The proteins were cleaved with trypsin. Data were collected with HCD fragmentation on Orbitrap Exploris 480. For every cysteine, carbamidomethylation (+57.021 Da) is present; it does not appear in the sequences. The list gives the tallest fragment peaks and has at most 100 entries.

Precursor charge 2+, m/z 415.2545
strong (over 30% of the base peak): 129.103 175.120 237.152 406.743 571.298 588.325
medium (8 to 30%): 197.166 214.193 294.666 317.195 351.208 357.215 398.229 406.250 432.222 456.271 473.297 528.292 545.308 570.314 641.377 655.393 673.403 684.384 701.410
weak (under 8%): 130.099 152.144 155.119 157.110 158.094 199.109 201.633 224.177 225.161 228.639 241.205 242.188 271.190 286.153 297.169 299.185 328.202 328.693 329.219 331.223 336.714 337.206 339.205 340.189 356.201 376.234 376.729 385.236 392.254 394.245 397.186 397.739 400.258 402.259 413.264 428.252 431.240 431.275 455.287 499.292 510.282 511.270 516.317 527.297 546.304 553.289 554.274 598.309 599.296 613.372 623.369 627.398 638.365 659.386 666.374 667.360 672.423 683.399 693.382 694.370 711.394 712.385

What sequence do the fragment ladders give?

Neutral mass 828.494 Da (precursor m/z 415.2545, 2+).

y series (read from the C-terminus; start 19.018, water plus a proton):
y1 175.120: +156.102 = R
y2 331.223: +156.103 = R
y3 402.259: +71.036 = A
y4 473.297: +71.038 = A
y5 588.325: +115.028 = D
y6 701.410: +113.085 = L/I
Subtracting the last y ion from MH+: 128.09 = K

Reading the b ions from the N-terminus, with a proton (1.007) as the start:
b2 242.188: +241.181 = possibly K + L/I
b3 357.215: +115.027 = D
b4 428.252: +71.037 = A
b5 499.292: +71.040 = A
b6 655.393: +156.101 = R
Subtract the last b ion from the whole peptide (MH+, less water): 156.10 = R

So the match is KIDAARR, and its mass works out to 828.493 Da. The ladders do not distinguish L from I.

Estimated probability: 99%
Peak labels:
  157.110 y1-H2O
  158.094 y1-NH3
  175.120 y1
  214.193 a2
  224.177 b2-H2O
  225.161 b2-NH3
  228.639 y4-NH3++
  237.152 y4++
  242.188 b2
  286.153 y5-NH3++
  294.666 y5++
  299.185 int. AAR
  328.202 b6++
  329.219 a3
  331.223 y2
  339.205 b3-H2O
  340.189 b3-NH3
  351.208 y6++
  357.215 b3
  385.236 y3-NH3
  400.258 a4
  402.259 y3
  406.250 p-H2O++
  406.743 p-NH3++
  428.252 b4
  455.287 y4-H2O
  456.271 y4-NH3
  473.297 y4
  499.292 b5
  570.314 y5-H2O
  571.298 y5-NH3
  588.325 y5
  627.398 a6
  638.365 b6-NH3
  655.393 b6
  683.399 y6-H2O
  684.384 y6-NH3
  701.410 y6